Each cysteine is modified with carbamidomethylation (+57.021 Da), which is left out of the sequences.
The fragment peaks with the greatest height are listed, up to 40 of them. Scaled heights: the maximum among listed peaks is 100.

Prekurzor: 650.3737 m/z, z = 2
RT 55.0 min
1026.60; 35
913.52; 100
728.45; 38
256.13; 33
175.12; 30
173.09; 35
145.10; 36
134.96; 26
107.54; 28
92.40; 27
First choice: TATLNAQQALIR
Confidence: 0.90
Mods: none | Formula: C55H98N18O18 | Calculated monoisotopic mass: 1298.7306 Da | Backbone bonds with an ion: 4 of 11 | Source protein: UvrABC system protein C (uvrC, A0A4Y4B2Y4) | Location: 359-370 | Observed mass: 1298.733 Da | Residues whose order the peaks leave open: T1-A2, N5-I11
Interpreted peaks: [(175.12, "y1"), (913.52, "y8"), (1026.60, "y9"), (173.09, "b2"), (256.13, "b3-H2O"), (145.10, "a2")]

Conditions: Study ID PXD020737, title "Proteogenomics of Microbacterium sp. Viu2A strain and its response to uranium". The analysed material came from Microbacterium sp. Proteins were digested with trypsin. The mass spectrometer used for acquisition was Q Exactive HF.